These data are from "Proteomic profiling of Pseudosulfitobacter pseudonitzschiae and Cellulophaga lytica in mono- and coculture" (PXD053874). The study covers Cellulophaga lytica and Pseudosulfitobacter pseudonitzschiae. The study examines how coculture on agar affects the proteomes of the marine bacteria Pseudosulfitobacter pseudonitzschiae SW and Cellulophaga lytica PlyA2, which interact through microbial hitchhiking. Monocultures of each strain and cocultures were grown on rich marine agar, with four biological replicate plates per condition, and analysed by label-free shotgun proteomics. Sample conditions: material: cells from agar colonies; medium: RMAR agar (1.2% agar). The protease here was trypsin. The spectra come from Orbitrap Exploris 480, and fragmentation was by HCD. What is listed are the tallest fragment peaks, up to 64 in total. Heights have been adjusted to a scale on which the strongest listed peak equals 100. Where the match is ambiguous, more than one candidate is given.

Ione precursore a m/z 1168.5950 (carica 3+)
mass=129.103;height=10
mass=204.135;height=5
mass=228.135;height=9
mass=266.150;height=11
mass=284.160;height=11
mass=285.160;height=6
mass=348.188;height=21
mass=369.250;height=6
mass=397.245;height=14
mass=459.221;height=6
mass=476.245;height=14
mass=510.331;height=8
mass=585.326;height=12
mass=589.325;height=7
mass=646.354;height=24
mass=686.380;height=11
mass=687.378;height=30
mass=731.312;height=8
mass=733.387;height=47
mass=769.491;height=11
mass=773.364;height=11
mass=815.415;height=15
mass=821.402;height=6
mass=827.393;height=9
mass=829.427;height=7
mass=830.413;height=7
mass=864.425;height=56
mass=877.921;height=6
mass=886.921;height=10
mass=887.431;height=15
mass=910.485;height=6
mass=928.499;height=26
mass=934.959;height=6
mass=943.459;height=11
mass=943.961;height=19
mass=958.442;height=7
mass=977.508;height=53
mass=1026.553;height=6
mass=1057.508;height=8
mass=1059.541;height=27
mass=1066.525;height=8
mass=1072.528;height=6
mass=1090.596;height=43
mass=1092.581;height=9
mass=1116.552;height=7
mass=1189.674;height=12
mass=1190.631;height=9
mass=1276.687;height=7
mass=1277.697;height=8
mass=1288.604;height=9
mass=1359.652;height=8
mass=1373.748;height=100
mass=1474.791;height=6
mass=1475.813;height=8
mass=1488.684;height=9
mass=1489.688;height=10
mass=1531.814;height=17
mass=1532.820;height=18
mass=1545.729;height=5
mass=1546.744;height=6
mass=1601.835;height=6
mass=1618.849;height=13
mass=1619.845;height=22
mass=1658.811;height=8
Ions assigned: y14 at 1373.748, y9 at 864.425, y10 at 977.508, y8 at 733.387, y11 at 1090.596, y14 2+ at 687.378, b9 at 1059.541, b8 at 928.499, y7 at 646.354, y17 iso1 at 1619.845, y4 at 348.188, b18 2+ iso1 at 943.961, y16 iso1 at 1532.820, y16 at 1531.814, b7 at 815.415, b17 2+ iso1 at 887.431, internal-PSVI at 397.245, y5 at 476.245, y17 at 1618.849, y12 at 1189.674, b5 at 585.326, b6 at 686.380, b5-H2O 2+ at 284.160, b18 2+ at 943.459, b15 2+ at 773.364, y1-H2O at 129.103, b14 iso1 at 1489.688, b17 2+ at 886.921, b12 at 1288.604, internal-IN at 228.135, b14 at 1488.684, y13 iso1 at 1277.697, b16 at 1658.811, internal-PSVIL at 510.331, b13 at 1359.652, b21-NH3 2+ at 1057.508, y13 at 1276.687, b10 at 1116.552, y6 at 589.325, b15 iso1 at 1546.744, b16-NH3 2+ at 821.402, b8-H2O at 910.485, y5-NH3 at 459.221, y15 at 1474.791, b17-H2O 2+ at 877.921, b18-NH3 2+ at 934.959, y17-NH3 at 1601.835, b15 at 1545.729, y2 at 204.135
Interpretation: VKDELTELMGGDAEGINLSGTPSVILMSGLQGSGK
Chance of being right: 99%
Precursor mass error: +2.8 ppm
Share of listed intensity explained: 87%
Cleavages seen: 27 of 34
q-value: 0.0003
Organism: Cellulophaga lytica
Measured neutral mass: 3502.763 Da
Termini: one end was not made by the enzyme